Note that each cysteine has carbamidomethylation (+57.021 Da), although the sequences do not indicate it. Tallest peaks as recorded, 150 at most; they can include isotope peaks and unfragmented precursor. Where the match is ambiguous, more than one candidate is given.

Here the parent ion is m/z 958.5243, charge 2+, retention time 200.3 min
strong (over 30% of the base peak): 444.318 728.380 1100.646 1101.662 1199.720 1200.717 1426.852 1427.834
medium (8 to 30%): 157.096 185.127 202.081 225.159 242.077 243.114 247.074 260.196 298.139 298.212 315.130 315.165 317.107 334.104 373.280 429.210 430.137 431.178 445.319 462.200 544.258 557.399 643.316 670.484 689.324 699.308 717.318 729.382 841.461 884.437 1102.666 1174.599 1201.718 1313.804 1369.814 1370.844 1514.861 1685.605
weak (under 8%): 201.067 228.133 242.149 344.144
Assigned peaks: 157.096 (b(2)+) | 202.081 (internal SGG) | 228.133 (internal GGL) | 260.196 (y(2)+) | 298.212 (internal IIA) | 315.165 (internal SGGL) | 317.107 (internal DSGG) | 334.104 (internal MDS) | 344.144 (internal DDI) | 373.280 (y(3)+) | 431.178 (internal SDDI) | 444.318 (y(4)+) | 445.319 (y(4)+ M+1) | 557.399 (y(5)+) | 670.484 (y(6)+) | 689.324 (a(8)+) | 699.308 (b(8)-H2O+) | 717.318 (b(8)+) | 1100.646 (y(10)+) | 1199.720 (y(11)+) | 1200.717 (y(11)+ M+1) | 1201.718 (y(11)+ M+2) | 1369.814 (y(13)+) | 1426.852 (y(14)+)
Candidate sequences:
1. GVMDSGGLVSDDIIIALIK	0.99
Modifications: none
Formula: C84H146N20O28S
Theoretical neutral mass: 1915.0336 Da
Error: +0.2 ppm
From protein: Adenylate kinase (adk, Q9HXV4)
Position in protein: 51-69
Neutral mass: 1915.034 Da

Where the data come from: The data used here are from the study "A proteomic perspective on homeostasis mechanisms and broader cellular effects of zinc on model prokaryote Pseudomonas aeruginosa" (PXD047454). Organism(s): Pseudomonas aeruginosa PAO1. Proteomic study of how zinc availability affects Pseudomonas aeruginosa, comparing cultures grown in M9 minimal medium with or without 14.2 µM added Zn2+. Strain MPAO1 and a cntM knockout unable to make the zinc-complexing metabolite pseudopaline were used, with biological triplicates analysed by both DDA and DIA. Recorded for this sample: material: cells; medium: M9 minimal medium; time: 16 h (mid-log phase). Digestion: trypsin. Instrument of acquisition: Q Exactive.